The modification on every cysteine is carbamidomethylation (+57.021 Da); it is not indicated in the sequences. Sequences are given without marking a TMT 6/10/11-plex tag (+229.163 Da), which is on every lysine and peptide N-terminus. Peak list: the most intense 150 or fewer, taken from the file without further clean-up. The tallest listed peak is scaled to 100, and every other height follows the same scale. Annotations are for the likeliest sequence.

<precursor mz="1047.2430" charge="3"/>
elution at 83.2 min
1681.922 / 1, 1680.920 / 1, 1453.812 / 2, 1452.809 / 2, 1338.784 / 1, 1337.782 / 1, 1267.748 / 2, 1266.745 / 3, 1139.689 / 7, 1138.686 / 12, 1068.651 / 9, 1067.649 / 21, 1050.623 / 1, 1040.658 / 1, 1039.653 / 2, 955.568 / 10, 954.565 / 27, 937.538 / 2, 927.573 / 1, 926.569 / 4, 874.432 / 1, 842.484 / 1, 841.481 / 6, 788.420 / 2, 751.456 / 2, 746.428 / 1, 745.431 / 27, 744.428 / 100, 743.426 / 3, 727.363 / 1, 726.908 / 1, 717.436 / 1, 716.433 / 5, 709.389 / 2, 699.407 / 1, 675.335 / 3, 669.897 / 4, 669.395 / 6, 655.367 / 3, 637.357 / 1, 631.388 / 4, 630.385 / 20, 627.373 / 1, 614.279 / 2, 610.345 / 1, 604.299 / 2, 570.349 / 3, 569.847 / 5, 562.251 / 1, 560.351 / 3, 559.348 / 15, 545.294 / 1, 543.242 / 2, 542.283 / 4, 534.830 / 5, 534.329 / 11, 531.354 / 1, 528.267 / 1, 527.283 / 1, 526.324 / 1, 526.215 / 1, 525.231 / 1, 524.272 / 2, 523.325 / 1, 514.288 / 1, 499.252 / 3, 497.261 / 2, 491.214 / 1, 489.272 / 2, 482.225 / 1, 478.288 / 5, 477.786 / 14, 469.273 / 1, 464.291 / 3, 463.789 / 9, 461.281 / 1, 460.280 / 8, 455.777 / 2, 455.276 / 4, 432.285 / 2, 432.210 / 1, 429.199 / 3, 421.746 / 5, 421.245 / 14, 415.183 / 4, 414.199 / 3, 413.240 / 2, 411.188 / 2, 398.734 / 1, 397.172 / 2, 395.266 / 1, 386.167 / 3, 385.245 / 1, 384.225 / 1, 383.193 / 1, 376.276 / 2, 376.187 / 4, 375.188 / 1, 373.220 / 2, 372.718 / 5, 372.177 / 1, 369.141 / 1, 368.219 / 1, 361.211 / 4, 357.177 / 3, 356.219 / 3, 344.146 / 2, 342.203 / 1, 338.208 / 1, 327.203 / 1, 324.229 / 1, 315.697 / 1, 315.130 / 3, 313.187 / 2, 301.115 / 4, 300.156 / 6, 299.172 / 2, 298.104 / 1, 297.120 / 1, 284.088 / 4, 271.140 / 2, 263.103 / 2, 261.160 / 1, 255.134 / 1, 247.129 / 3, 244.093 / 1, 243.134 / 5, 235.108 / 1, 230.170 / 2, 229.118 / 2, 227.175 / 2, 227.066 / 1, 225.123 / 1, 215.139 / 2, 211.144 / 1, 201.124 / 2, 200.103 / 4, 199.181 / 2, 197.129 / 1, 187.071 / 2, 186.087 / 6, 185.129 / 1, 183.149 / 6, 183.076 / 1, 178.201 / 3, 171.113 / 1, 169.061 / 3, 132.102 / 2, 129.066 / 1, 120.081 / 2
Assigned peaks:
132.102	y(1)
247.129	y(2)
375.188	y(3)
432.210	y(4)
545.294	y(5)
361.211	b(1)
460.280	b(2)
559.348	b(3)
630.385	b(4)
744.428	b(5)
841.481	b(6)
954.565	b(7)
1067.649	b(8)
1138.686	b(9)
1266.745	b(10)
1337.782	b(11)
1452.809	b(12)
1680.920	b(14)
229.118	y(2)-H2O
357.177	y(3)-H2O
414.199	y(4)-H2O
415.183	y(4)-NH3
527.283	y(5)-H2O
528.267	y(5)-NH3
937.538	b(7)-NH3
1050.623	b(8)-NH3
432.285	a(2)
531.354	a(3)
716.433	a(5)
926.569	a(7)
1039.653	a(8)
171.113	internal VA
183.149	internal PI-CO
185.129	internal LA
186.087	internal AN
187.071	internal AD
199.181	internal IL-CO
200.103	internal AQ
211.144	internal PI
215.139	internal EL-CO
225.123	internal EL-H2O
227.175	internal IL
235.108	internal DF-CO
243.134	internal EL
244.093	internal QD
261.160	internal FL
263.103	internal DF
271.140	internal AQA
299.172	internal LGQ
300.156	internal ADI
301.115	internal GQD
313.187	internal LAQ
315.130	internal QAD
324.229	internal PIL
338.208	internal LEL-H2O
344.146	internal DID
356.219	internal LEL
372.177	internal ELE
376.187	internal IDF
384.225	internal VVAN
386.167	internal AQAD
395.266	internal PILA
413.240	internal LLGE
429.199	internal GELE
489.272	internal IDFL
491.214	internal DIDF
523.325	internal PILAQ
120.081	immonium F
230.170	intact tag
461.281	b(2) isotope
560.351	b(3) isotope
631.388	b(4) isotope
717.436	a(5) isotope
745.431	b(5) isotope
746.428	b(5) 2nd isotope
842.484	b(6) isotope
927.573	a(7) isotope
955.568	b(7) isotope
1040.658	a(8) isotope
1068.651	b(8) isotope
1139.689	b(9) isotope
1267.748	b(10) isotope
1338.784	b(11) isotope
1453.812	b(12) isotope
1681.922	b(14) isotope
First choice: MVVANPILAQADIDFLLGELELLGQDL [99%]
Molecular formula: C140[13C]4H236N31[15N]O43S
Calculated mass: 3138.7089 Da
Bonds covered: 18 of 26
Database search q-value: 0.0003
Organism: Mus musculus
Measured neutral mass: 3138.707 Da

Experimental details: In terms of species, the sample is from Mus musculus. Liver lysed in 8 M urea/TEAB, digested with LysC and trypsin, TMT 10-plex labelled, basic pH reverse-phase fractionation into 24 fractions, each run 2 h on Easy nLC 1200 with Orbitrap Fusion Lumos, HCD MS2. Sample conditions: run type: fraction series; material: liver; genotype: Hlcs floxed; time: 24 h fasted; tmt mix: eGFP-injected control and iCre-injected Hlcs liver knockout; fraction: 9. Proteolytic enzyme: trypsin. Instrument: Orbitrap Fusion Lumos (fragmentation by HCD).